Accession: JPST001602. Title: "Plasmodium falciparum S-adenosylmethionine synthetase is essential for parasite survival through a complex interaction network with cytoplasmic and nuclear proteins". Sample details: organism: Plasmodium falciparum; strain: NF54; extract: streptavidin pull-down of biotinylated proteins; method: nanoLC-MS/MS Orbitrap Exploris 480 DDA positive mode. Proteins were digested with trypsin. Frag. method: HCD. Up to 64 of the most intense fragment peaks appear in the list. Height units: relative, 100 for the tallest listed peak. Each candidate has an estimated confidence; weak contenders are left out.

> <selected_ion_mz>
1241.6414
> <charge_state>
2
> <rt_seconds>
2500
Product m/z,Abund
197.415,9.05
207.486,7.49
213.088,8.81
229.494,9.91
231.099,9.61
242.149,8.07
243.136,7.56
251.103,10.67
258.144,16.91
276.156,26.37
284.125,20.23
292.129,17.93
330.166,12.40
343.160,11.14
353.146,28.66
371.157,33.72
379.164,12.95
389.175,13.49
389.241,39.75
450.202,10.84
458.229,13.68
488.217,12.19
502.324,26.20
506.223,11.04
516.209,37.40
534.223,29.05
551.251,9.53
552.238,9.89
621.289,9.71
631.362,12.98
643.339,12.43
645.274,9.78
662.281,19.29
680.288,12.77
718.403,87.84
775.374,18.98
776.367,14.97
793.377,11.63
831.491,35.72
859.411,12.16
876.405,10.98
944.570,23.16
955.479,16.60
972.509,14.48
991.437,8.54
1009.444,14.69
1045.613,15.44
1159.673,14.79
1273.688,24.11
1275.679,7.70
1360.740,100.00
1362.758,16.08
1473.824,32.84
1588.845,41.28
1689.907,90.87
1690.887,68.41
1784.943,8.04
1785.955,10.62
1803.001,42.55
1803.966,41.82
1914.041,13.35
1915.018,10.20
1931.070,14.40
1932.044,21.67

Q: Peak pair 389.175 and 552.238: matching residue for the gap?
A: The peaks are 163.063 apart, matching tyrosine (Y) with residue mass 163.063.

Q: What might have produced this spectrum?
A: ETASYQLTDISNNTLISEIIEK
How sure: 99%

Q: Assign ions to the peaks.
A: y12 at 1360.740, y15 at 1689.907, y6 at 718.403, y16 at 1803.001, y14 at 1588.845, y3 at 389.241, y7 at 831.491, b4-H2O at 371.157, y13 at 1473.824, b5-H2O at 534.223, y2 at 276.156, y4 at 502.324, y11 at 1273.688, y8 at 944.570, b3-H2O at 284.125, b6-H2O at 662.281, b7-H2O at 775.374, internal YQ at 292.129, y2-H2O at 258.144, y9 at 1045.613, y10 at 1159.673, b9 at 1009.444, y17 at 1931.070, internal QLTD at 458.229, b4 at 389.175, y17-NH3 at 1914.041, y5 at 631.362, internal SYQ at 379.164, b6 at 680.288, internal LTD at 330.166, b7 at 793.377, b8-H2O at 876.405, internal ASYQ at 450.202, internal SY at 251.103, y16-NH3 at 1785.955, b5 at 552.238, b2 at 231.099, b2-H2O at 213.088, b9-H2O at 991.437, internal QL at 242.149, y16-H2O at 1784.943, internal EI at 243.136